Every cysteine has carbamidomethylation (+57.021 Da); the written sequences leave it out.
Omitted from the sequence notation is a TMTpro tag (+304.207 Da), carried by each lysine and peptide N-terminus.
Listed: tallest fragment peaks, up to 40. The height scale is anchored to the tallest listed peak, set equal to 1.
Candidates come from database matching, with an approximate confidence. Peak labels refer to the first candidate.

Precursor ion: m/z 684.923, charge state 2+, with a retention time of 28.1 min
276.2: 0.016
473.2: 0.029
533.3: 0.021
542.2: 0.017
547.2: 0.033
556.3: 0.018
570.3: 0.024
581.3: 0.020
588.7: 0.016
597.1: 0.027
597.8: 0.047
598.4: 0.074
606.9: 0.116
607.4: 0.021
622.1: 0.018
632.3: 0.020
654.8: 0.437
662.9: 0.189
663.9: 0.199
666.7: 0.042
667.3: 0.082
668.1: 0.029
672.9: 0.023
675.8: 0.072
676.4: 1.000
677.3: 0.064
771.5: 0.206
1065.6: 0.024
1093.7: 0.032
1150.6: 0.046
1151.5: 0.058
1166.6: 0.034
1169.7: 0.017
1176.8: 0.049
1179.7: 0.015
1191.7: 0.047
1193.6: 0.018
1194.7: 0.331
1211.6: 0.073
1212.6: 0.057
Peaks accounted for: 276.2 -> y2, 473.2 -> y4-17, 570.3 -> a2, 581.3 -> b2-17, 598.4 -> b2, 667.3 -> a3, 771.5 -> y7, 1093.7 -> b7, 1176.8 -> b8-18, 1194.7 -> b8
Likeliest peptide: HRPLATITR
Estimated confidence: 90%
Not ruled out: nothing close
Matched intensity: 24%
From protein: Grifin (Grifin, Q9D1U0)
Protein positions: 110-118
Neutral mass: 1367.831 Da
Order not shown by the fragments: H1-R2, P3-I7

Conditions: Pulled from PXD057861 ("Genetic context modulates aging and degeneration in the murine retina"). Organism: Mus musculus. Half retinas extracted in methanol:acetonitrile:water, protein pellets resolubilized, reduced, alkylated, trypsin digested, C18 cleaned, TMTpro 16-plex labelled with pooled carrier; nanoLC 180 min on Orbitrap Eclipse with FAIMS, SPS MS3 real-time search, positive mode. Recorded for this sample: material: retina; mixed conditions: nine mouse strains at 4, 12 and 18 months, both sexes, plus pooled carrier channel. Cleavage enzyme: trypsin. The instrument was Orbitrap Eclipse, and the fragmentation method was CID. Fragments were measured at unit resolution, so match them within 0.5 m/z.